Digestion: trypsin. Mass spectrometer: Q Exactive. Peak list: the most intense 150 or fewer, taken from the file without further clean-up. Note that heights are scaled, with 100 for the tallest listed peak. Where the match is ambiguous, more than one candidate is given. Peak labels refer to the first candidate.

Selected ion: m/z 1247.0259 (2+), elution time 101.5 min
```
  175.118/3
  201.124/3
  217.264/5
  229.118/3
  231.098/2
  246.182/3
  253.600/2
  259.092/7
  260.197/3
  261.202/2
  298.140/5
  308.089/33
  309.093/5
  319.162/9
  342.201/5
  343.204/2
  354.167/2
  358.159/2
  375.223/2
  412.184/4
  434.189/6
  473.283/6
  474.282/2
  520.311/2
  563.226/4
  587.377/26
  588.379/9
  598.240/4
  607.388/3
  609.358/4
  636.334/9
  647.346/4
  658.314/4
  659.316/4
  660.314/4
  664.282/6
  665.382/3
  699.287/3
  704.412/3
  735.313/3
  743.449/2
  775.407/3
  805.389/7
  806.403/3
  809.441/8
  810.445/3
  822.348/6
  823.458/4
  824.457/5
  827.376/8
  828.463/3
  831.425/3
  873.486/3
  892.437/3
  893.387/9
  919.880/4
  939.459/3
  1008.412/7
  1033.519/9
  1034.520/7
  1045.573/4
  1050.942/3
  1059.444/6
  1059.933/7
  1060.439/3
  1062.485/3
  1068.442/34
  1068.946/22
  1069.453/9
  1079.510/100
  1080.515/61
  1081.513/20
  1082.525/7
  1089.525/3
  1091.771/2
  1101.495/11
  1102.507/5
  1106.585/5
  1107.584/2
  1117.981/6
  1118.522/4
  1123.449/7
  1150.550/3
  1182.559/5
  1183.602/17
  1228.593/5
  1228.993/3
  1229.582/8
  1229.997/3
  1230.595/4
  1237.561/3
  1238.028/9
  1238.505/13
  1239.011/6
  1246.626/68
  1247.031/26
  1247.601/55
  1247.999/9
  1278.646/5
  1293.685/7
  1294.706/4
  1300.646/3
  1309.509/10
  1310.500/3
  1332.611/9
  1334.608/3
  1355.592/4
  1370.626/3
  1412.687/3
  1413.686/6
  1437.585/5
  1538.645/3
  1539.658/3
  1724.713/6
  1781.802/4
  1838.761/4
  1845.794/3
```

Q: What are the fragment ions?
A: y3 (319.162), y4 (434.189), y5 (563.226), y6 (664.282), y7 (735.313), y8 (822.348), y9 (893.387), y10 (1008.412), y11 (1123.449), y13 (1309.509), y14 (1437.585), y15 (1538.645), y17 (1724.713), y18 (1838.761), y18(2+) (919.880), y21(2+) (1068.442), y22(2+) (1117.981), b2 (259.092), b3 (358.159), b13 (1370.626), y21-H2O(2+) (1059.444), b12-H2O (1237.561), a2 (231.098), precursor-H2O(2+) (1238.028), precursor-NH3(2+) (1238.505), precursor(2+) (1247.031), int PAE (298.140), int PAEN (412.184), y21(2+) 13C (1068.946), y21(2+) 13C2 (1069.453), precursor-NH3(2+) 13C (1239.011), y15 13C (1539.658)

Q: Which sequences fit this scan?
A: EEVPAENGETKADDDASATEDGDK (very strong, 99%)

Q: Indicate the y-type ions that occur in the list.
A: y3, y4, y5, y6, y7, y8, y9, y10, y11, y13, y14, y15, y17, y18, y21 and y22.